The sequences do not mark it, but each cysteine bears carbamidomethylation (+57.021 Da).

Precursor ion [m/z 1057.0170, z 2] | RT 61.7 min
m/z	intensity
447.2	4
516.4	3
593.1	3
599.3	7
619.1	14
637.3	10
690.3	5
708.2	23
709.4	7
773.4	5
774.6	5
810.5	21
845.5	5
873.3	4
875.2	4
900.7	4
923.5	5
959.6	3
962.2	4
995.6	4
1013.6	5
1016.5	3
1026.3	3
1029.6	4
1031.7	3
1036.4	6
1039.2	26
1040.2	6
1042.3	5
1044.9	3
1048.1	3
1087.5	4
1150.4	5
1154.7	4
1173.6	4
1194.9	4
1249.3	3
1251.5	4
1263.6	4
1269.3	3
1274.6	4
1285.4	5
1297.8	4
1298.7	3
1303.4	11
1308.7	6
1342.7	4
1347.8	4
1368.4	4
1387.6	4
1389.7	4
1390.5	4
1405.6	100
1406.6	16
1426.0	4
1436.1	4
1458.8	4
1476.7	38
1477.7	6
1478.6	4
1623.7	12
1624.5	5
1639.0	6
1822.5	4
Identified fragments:
810.5  y7+
923.5  y8+
1036.4  y9+
1150.4  y10+
1251.5  y11+
1308.7  y12+
1405.6  y13+
1476.7  y14+
1623.7  y15+
637.3  b5+
708.2  b6+
1303.4  b12+
1390.5  b13+
1387.6  y13-H2O+
1458.8  y14-H2O+
619.1  b5-H2O+
690.3  b6-H2O+
1048.1  p-H2O++
709.4  b6+ iso1
1406.6  y13+ iso1
1477.7  y14+ iso1
1624.5  y15+ iso1
Match: CTDIFAPGTNILSTW(diox)IGSK
Reliability: 85%
Modifications: dioxidation on W15
Elemental formula: C93H145N23O31S
Backbone bonds with an ion: 10 of 18
Neutral mass: 2112.019 Da
Residues whose order the peaks leave open: C1-I4, T14-K19

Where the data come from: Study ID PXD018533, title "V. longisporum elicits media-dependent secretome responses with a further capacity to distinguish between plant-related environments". The sample analysed here came from Verticillium longisporum. Experimental condition: strain: Vl43; material: culture supernatant (exoproteome); medium: simulated xylem medium; time: 4 days in test medium after 4 days pre-culture. The proteins were cleaved with trypsin. Acquired on LTQ Orbitrap Velos with CID. Low-resolution MS/MS; allow 0.5 m/z on fragment masses.